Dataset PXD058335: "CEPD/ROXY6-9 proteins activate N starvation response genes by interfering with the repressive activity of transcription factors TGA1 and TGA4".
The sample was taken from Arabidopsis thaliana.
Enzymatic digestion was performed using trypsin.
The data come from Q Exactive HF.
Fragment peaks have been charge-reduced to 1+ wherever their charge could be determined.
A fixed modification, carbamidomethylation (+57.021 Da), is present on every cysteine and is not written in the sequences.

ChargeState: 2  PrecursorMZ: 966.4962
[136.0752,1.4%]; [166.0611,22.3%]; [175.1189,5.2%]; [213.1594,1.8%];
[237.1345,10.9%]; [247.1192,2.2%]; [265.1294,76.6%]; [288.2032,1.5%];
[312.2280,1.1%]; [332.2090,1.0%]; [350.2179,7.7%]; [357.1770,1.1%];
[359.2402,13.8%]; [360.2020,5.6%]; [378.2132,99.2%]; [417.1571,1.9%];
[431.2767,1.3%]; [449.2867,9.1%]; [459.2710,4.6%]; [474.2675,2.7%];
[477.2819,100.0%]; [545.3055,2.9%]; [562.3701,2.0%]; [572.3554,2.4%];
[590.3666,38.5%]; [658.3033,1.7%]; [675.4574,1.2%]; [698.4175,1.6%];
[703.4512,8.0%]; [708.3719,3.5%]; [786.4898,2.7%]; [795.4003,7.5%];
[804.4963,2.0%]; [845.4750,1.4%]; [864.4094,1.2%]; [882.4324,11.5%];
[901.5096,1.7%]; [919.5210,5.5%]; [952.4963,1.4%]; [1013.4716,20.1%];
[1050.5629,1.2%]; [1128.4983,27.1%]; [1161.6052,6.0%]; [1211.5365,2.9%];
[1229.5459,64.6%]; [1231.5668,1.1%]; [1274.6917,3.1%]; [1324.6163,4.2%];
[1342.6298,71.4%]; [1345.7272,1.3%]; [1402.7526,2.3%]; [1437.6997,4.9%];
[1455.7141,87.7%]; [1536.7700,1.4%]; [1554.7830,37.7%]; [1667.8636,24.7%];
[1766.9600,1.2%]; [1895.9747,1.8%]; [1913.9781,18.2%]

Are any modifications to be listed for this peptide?
Yes. Reportable: formylation on the N-terminus.

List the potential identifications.
[Formyl]-HVLVILTDMSSYADALR, probability 0.90

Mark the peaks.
[(477.28, "b4"), (378.21, "b3"), (1455.71, "y13"), (265.13, "b2"), (1342.63, "y12"), (1229.55, "y11"), (590.37, "b5"), (1554.78, "y14"), (1128.50, "y10"), (1667.86, "y15"), (166.06, "b1"), (1013.47, "y9"), (359.24, "y3"), (882.43, "y8"), (237.13, "a2"), (449.29, "a4"), (703.45, "b6"), (350.22, "a3"), (795.40, "y7"), (360.20, "b3-H2O"), (919.52, "b8"), (175.12, "y1"), (1437.70, "y13-H2O"), (459.27, "b4-H2O"), (1324.62, "y12-H2O"), (708.37, "y6"), (545.31, "y5"), (1211.54, "y11-H2O"), (474.27, "y4"), (786.49, "b7-H2O"), (572.36, "b5-H2O"), (247.12, "b2-H2O"), (804.50, "b7"), (562.37, "a5"), (213.16, "internal-VL"), (901.51, "b8-H2O"), (288.20, "y2"), (1536.77, "y14-H2O"), (136.08, "imm. Y"), (1050.56, "b9"), (675.46, "a6"), (312.23, "internal-VLV")]

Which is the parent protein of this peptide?
V-type proton ATPase subunit B2 (VHA-B2, Q9SZN1), residues 269 to 285; it is shared, with other genes numbering 8.

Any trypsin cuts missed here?
No missed sites.

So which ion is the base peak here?
The peak at m/z 477.2819 is the ion b4, which here means the first 4 residues (HVLV), charge 1+.